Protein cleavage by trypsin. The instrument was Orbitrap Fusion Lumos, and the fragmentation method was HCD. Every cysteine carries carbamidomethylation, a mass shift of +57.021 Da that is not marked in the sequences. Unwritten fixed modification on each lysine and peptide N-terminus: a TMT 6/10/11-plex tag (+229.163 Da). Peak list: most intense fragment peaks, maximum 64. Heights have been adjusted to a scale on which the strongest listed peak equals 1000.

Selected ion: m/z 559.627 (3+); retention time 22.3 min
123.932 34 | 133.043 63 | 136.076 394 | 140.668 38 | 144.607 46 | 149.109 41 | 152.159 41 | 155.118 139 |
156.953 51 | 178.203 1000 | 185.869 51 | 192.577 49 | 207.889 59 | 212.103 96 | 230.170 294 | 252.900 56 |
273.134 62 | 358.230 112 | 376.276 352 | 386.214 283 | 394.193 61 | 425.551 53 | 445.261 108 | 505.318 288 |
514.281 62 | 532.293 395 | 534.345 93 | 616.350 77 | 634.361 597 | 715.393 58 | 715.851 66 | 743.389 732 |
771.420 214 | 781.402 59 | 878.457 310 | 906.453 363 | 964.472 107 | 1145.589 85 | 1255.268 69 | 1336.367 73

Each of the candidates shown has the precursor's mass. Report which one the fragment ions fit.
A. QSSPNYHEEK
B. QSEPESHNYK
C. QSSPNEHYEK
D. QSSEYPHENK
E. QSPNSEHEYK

(A)

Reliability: 99%
Fragment matches: y1+ 376.28; y2+ 505.32; y3+ 634.36; y4+ 771.42; y4++ 386.21; y7+ 1145.59; b1+ 358.23; b2+ 445.26; b3+ 532.29; b5+ 743.39; b6+ 906.45; y3-H2O+ 616.35; b3-H2O+ 514.28; a5+ 715.39; a6+ 878.46; internal PN 212.10; immonium Y 136.08; tag ion 230.17